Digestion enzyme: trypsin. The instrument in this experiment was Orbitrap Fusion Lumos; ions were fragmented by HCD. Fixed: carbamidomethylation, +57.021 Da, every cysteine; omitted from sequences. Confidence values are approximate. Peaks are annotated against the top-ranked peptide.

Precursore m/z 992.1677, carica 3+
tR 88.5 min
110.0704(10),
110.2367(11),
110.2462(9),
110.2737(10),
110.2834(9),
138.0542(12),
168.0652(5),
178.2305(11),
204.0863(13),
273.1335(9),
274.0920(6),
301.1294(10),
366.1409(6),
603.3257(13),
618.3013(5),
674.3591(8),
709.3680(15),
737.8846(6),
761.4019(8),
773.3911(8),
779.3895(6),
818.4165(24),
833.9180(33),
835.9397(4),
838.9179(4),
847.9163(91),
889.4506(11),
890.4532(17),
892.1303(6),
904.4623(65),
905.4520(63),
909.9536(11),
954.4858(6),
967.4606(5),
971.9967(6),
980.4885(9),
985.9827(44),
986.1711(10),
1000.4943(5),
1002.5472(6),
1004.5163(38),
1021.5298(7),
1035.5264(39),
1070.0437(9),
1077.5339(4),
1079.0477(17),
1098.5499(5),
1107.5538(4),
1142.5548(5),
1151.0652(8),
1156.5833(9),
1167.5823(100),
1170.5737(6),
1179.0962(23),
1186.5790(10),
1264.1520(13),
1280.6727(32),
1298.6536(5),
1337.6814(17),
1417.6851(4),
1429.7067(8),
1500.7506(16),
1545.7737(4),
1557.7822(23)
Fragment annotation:
y5: 603.3257
y6 +A: 674.3591
y7 +S: 761.4019
y8 +G: 818.4165
y9 +S: 905.4520
y10 +V: 1004.5163
y11 +Y: 1167.5823
y12 +I: 1280.6727
y13++ +H: 709.3680
y14++ +G: 737.8846
y15 +A: 1545.7737
y15++: 773.3911
y16++ +M: 838.9179
y18++ +AA: 909.9536
y19++ +D: 967.4606
y23++: 1179.0962
y25++ +GL: 1264.1520
y26++ +F: 1337.6814
y26+++: 892.1303
b2 +NW: 301.1294
b5 +FGL: 618.3013
b10: 1156.5833
b12 +AA: 1298.6536
b13 +M: 1429.7067
b14 +A: 1500.7506
b15 +G: 1557.7822
b15++: 779.3895
b16++ +H: 847.9163
b17++ +I: 904.4623
b18++ +Y: 985.9827
b19++ +V: 1035.5264
b20++ +S: 1079.0477
b21++ +G: 1107.5538
b22++ +S: 1151.0652
b23++ +A: 1186.5790
y23-NH3++: 1170.5737
b20-H2O++: 1070.0437
b21-H2O++: 1098.5499
b22-NH3++: 1142.5548
a2: 273.1335
precursor-H2O+++: 986.1711
Imm-H: 110.0704
Possible sequences:
1. NWFGLPGRLDAAMAGHIYVSGSAPSFPR (confidence 99%)
Mods: none | Formula: C136H200N38O36S | Monoisotopic mass: 2973.4708 Da | Order not shown by the fragments: N1-W2, G4-L5, P6-L9, P24-R28